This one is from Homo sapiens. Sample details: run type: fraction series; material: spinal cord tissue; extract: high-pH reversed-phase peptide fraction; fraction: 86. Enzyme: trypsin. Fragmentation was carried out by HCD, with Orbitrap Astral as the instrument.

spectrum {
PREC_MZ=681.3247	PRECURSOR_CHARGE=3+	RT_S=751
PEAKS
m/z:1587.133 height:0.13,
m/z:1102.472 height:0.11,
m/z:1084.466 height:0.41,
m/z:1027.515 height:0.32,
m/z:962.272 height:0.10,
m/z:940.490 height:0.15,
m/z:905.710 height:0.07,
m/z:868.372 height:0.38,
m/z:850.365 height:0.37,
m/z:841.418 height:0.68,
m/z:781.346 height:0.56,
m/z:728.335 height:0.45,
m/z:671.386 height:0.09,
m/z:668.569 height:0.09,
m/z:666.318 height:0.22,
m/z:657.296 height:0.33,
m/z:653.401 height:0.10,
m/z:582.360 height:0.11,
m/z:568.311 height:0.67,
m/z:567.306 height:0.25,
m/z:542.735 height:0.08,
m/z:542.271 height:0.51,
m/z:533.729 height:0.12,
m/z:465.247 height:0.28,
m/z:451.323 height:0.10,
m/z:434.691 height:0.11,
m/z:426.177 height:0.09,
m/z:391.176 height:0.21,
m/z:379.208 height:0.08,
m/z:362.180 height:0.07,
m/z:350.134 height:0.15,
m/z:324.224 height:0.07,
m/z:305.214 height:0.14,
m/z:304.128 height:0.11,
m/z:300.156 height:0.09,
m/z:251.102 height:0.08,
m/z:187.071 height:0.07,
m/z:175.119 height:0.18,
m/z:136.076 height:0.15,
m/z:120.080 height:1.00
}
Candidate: [TMTpro]-C[Carbamidomethyl]SNDSFSVIADYFGR (confident, 99%)
Calculated monoisotopic mass: 2040.9536 Da
Precursor error: -0.6 ppm
Explained intensity: 72%
Backbone bonds with an ion: 12 of 14
Measured neutral mass: 2040.952 Da
Assigned peaks: {"120.080": "immonium F", "136.076": "immonium Y", "175.119": "y1", "187.071": "int(AD)", "300.156": "int(IAD)", "305.214": "intact tag", "350.134": "int(DSF)", "362.180": "y3-NH3", "379.208": "y3", "465.247": "b1", "542.271": "y4", "657.296": "y5", "666.318": "b3", "728.335": "y6", "781.346": "b4", "841.418": "y7", "850.365": "b5-H2O", "868.372": "b5", "940.490": "y8", "1027.515": "y9", "1084.466": "b7-H2O", "1102.472": "b7"}